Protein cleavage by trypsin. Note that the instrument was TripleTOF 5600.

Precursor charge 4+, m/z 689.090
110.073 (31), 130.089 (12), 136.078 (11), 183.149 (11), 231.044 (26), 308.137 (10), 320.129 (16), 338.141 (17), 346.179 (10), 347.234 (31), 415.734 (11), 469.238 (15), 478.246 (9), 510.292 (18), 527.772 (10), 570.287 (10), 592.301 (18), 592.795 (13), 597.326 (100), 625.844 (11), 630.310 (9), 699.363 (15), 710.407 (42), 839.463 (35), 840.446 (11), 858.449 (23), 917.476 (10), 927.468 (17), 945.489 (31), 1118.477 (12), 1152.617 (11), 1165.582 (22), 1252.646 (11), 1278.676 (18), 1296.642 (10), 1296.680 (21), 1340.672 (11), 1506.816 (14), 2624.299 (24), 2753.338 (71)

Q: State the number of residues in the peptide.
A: It contains 21 residues.

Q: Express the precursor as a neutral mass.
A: Evaluating 4 × (m/z − 1.00728) gives 2752.331 Da.

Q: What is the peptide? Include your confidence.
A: LDVRNPYSHTIPIC[Glutathione]EISYSLK
Certainty: 90%
Not ruled out: none close

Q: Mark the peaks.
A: 347.234 y3, 510.292 y4, 597.326 y5, 710.407 y6, 839.463 y7, 858.449 b7, 945.489 b8, 592.301 b10++, 1296.680 b11, 1506.816 b13, 130.089 y1-NH3, 840.446 b7-H2O, 927.468 b8-H2O, 1165.582 b10-H2O, 1278.676 b11-H2O, 2753.338 parent, 110.073 immonium H, 136.078 immonium Y

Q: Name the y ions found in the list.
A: y3, y4, y5, y6 and y7.

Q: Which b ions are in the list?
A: b7, b8, b10, b11 and b13.

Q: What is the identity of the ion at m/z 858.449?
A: The ion observed at m/z 858.449 is b7. It represents the first 7 residues (LDVRNPY), charge 1+.